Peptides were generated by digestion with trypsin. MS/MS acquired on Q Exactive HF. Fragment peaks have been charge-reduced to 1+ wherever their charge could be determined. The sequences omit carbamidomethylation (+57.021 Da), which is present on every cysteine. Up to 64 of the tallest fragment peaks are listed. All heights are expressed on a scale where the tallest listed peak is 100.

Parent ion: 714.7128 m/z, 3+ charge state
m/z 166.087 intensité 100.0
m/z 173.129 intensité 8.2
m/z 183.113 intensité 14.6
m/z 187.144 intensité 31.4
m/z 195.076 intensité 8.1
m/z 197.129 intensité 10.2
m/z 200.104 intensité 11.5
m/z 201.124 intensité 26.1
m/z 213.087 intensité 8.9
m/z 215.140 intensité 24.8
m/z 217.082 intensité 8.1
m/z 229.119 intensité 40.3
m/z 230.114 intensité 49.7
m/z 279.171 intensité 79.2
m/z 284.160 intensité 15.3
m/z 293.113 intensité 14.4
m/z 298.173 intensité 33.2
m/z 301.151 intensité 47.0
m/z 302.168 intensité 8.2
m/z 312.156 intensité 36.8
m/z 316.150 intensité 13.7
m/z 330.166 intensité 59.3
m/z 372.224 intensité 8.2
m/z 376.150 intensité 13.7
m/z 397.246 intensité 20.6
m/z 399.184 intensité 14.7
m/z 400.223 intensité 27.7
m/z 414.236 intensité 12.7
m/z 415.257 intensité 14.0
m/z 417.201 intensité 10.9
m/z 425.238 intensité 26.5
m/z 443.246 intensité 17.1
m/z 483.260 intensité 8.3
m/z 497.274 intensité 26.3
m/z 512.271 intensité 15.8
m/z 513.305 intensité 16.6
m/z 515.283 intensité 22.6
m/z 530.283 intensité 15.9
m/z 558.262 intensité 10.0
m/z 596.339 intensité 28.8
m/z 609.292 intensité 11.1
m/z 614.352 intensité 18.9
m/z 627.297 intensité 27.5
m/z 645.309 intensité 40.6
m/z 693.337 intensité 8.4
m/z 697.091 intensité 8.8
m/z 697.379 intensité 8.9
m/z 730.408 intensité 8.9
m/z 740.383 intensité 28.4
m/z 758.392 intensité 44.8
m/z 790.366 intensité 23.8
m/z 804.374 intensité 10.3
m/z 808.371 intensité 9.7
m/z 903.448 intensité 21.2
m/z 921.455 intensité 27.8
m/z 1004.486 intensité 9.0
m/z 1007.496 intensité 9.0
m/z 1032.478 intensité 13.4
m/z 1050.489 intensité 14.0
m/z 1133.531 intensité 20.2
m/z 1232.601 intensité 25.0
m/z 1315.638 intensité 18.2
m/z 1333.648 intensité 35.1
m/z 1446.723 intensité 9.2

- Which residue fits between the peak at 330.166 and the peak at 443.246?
  Observed difference: 113.080. Matching residue: leucine or isoleucine (L/I). Residue mass: 113.084.

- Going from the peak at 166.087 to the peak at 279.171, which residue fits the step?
  gap=113.084; residue=leucine or isoleucine (L/I); residue mass=113.084

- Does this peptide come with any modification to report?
  None.

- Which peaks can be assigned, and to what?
  * 166.087 = y1 +F
* 279.171 = y2 +I
* 229.119 = b2 +LD
* 330.166 = b3 +T
* 443.246 = b4 +L
* 530.283 = b5 +S
* 645.309 = b6 +D
* 758.392 = b7 +L
* 921.455 = b8 +Y
* 312.156 = b3-H2O
* 425.238 = b4-H2O
* 512.271 = b5-H2O
* 627.297 = b6-H2O
* 740.383 = b7-H2O
* 903.448 = b8-H2O
* 1133.531 = b10-H2O
* 1232.601 = b11-H2O
* 1333.648 = b12-H2O
* 201.124 = a2
* 302.168 = a3
* 415.257 = a4
* 187.144 = int. TL-CO
* 197.129 = int. TL-H2O
* 200.104 = int. QA
* 215.140 = int. TL
* 217.082 = int. DT
* 230.114 = int. TQ
* 293.113 = int. YE
* 301.151 = int. TQA
* 316.150 = int. LSD
* 414.236 = int. ITQA
* 417.201 = int. DTLS

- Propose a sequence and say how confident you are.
  - LDTLSDLYETVTITQAVIF - confident, 99%

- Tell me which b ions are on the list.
  b2, b3, b4, b5, b6, b7 and b8.

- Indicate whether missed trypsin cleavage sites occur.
  Missed cleavages: none.

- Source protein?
  ATP-dependent RNA helicase eIF4A (SMACR_00367, A0A8S8ZRD4), residues 251 to 269.

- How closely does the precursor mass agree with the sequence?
  Calculation gives m/z 714.7121, hence an error of +1.0 ppm.